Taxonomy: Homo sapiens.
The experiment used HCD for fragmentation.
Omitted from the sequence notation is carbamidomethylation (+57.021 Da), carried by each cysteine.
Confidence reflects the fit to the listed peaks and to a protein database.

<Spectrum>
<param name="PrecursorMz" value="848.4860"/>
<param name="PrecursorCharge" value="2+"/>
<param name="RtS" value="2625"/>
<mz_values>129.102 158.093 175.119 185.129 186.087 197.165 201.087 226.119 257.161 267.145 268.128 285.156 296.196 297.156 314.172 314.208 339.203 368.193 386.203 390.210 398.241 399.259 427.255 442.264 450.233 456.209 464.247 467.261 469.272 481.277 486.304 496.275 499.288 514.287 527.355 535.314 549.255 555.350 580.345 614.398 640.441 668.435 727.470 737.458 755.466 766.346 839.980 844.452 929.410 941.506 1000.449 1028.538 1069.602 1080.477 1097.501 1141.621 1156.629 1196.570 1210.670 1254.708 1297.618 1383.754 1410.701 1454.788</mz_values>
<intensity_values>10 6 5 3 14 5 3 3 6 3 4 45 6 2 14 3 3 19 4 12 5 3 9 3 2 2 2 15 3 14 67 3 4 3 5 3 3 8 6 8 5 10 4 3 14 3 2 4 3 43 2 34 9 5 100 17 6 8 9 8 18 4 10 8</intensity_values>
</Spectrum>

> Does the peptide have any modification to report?
No modifications to list.

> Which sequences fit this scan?
KIAELLSPGSVDPLTR [firm]

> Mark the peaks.
y1 at 175.12, y4 at 486.30, y8 at 844.45, y9 at 941.51, y10 at 1028.54, y11 at 1141.62, y12 at 1254.71, y13 at 1383.75, y14 at 1454.79, b4 at 442.26, b5 at 555.35, b6 at 668.44, b7 at 755.47, b12 at 1210.67, y1-17 at 158.09, b3-17 at 296.20, b7-18 at 737.46, a5 at 527.36, a6 at 640.44, a7 at 727.47, prec-17(2+) at 839.98, int IAE at 314.17, int LLS at 314.21, int IAEL at 427.26, int PGSVD at 456.21

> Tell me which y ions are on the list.
y1, y4, y8, y9, y10, y11, y12, y13 and y14.

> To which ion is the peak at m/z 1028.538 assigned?
The peak at m/z 1028.538 comes from y10, that is, the last 10 residues (SPGSVDPLTR), charge 1+.

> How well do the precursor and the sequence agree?
The calculated m/z equals 848.4856; accordingly, the error equals +0.4 ppm.